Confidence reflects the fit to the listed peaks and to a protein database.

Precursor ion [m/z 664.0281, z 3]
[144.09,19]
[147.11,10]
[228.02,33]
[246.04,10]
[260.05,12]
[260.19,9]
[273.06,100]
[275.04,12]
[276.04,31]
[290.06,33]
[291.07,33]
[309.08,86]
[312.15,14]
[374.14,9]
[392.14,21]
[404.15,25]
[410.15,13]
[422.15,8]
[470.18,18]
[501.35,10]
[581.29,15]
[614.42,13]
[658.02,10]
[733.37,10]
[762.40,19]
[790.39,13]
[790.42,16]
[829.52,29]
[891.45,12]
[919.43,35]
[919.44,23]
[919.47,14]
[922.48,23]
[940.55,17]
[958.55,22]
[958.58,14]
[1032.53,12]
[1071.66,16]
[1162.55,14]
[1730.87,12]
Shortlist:
* RPPGGPGGGGELENTLQLIK (probable)
PTMs: none; Elemental formula: C86H144N26O28; Explained intensity: 33%; Protein's organism: Mus musculus; Neutral mass: 1989.062 Da; Residues the ladder does not order: R1-G9, N14-T15, Q17-L18
Identified fragments:
| m/z | ion |
|---|---|
| 919.43 | b11 |
| 829.52 | y7 |
| 922.48 | b19++ |
| 958.55 | y8 |
| 762.40 | a10 |
| 940.55 | y8-H2O |
| 1071.66 | y9 |
| 581.29 | b13++ |
| 614.42 | y5 |
| 790.39 | b10 |
| 1730.87 | b18 |
| 1032.53 | b12 |
| 147.11 | y1 |
| 501.35 | y4 |
| 733.37 | b9 |
| 658.02 | prec-H2O+++ |
| 260.19 | y2 |

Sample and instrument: The origin of the sample is Mus musculus. PFA-fixed, EDTA-decalcified cryosections, laser microdissection; SDS extraction, in-gel trypsin digestion; nanoLC C18 40-min gradient on TripleTOF 5600+, data-dependent acquisition, triplicate injections; Mascot search, spectral counting. The protease here was trypsin. Measured on TripleTOF 5600.